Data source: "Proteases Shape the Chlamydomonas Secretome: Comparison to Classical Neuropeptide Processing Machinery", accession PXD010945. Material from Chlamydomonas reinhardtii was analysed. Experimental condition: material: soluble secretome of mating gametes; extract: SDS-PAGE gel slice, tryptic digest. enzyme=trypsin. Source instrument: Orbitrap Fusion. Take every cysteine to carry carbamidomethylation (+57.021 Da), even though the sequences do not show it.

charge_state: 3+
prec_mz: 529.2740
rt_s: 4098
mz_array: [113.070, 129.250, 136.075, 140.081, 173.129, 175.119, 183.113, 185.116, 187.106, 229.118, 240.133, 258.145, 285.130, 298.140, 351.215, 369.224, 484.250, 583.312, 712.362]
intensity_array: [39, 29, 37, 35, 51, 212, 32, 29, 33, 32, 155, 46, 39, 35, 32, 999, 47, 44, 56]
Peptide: GTVVTTSEVEVDPPR, high, 90%
Formula: C67H112N18O26
Monoisotopic mass: 1584.7995 Da
Mass error: +0.4 ppm
Matched intensity: 81%
Cleavages seen: 5 of 14
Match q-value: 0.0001
Source protein: Plastid lipid-associated protein/fibrillin conserved domain-containing protein (CHLRE_03g197650v5, A0A2K3DYR0)
Residues: 180-194
Taxon: Chlamydomonas reinhardtii
Annotation: 175.119 -> y1, 185.116 -> y3++, 229.118 -> internal EV, 240.133 -> b3-H2O, 258.145 -> b3, 351.215 -> y3-H2O, 369.224 -> y3, 484.250 -> y4, 712.362 -> y6